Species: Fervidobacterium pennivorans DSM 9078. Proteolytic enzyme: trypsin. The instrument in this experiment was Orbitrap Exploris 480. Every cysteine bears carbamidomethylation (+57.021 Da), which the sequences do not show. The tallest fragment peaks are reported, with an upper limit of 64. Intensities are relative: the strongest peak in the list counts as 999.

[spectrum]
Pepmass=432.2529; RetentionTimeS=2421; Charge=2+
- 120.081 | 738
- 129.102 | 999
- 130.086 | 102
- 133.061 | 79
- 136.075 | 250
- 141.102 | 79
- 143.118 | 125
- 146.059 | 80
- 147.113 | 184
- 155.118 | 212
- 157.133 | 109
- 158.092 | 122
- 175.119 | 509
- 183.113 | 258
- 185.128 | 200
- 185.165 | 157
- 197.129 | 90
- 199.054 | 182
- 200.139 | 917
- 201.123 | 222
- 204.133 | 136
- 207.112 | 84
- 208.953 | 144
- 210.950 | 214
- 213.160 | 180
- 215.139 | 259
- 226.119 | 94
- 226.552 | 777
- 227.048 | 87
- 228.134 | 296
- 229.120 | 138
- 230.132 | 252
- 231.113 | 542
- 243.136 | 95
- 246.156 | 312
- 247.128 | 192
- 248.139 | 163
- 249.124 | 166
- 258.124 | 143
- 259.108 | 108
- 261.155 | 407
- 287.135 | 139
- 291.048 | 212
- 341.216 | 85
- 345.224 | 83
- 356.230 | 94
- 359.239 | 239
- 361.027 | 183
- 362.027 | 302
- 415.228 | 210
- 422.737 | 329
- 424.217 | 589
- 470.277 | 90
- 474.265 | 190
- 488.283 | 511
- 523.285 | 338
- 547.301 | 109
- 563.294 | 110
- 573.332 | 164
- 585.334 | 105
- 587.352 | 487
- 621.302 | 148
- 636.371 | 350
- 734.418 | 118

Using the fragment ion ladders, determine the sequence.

The precursor has m/z 432.2529 and charge 2+, which gives a neutral mass of 862.491 Da.

From the C-terminus, the y series, with water plus one proton (19.018) as its origin:
y1 147.113: +128.095 = K
y2 204.133: +57.020 = G
y3 261.155: +57.022 = G
y4 424.217: +163.062 = Y
y5 523.285: +99.068 = V
y6 636.371: +113.086 = L/I
The last y ion falls 227.13 short of MH+, which corresponds to possibly A + R, or L/I + N, or Q + V (order not shown)

From the N-terminus, the b series, with one proton (1.007) as its origin:
b2 228.134: +227.127 = possibly A + R, or L/I + N, or Q + V (order not shown)
b3 341.216: +113.082 = L/I

From these steps alone: (227.127 Da)LVYGGK. I and L are not distinguished.

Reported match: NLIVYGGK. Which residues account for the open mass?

227.127: NL, 227.127 by calculation
The whole peptide comes to 862.491 Da, against 862.491 measured.

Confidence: 99%
Fragment annotation: {"147.113": "y1", "204.133": "y2", "261.155": "y3", "424.217": "y4", "523.285": "y5", "636.371": "y6", "228.134": "b2", "341.216": "b3", "129.102": "y1-H2O", "130.086": "y1-NH3", "585.334": "b5-H2O", "200.139": "a2", "136.075": "immonium Y"}